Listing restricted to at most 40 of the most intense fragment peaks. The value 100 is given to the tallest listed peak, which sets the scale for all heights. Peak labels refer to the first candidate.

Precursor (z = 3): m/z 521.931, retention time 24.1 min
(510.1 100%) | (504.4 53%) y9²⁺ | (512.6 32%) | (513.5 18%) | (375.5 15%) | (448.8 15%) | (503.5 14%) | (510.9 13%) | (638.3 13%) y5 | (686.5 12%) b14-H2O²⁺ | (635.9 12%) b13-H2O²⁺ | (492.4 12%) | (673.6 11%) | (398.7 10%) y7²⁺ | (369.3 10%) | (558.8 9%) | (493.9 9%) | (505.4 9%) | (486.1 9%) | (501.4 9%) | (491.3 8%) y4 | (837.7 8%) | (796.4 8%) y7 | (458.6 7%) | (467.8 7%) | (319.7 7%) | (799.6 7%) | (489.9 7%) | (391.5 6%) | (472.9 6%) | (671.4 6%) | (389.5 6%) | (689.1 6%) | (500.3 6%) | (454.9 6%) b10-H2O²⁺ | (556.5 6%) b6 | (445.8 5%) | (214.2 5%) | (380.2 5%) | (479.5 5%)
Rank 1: AATPSQIVSAM(+15.99)SQTR [fairly confident]
Modifications: oxidation on M11 | Formula: C63H110N20O24S | Theoretical neutral mass: 1562.7723 Da | Share of listed intensity explained: 25% | Cleavages seen: 4 of 14 | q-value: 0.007

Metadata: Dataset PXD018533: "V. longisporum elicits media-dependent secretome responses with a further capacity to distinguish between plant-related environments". Organism(s): Verticillium longisporum. The sample: strain: Vl43; material: culture supernatant (exoproteome); medium: simulated xylem medium; time: 4 days in test medium after 4 days pre-culture. Digest: trypsin. Measured on LTQ Orbitrap Velos (CID). The fragment scans are low resolution (about ±0.5 m/z).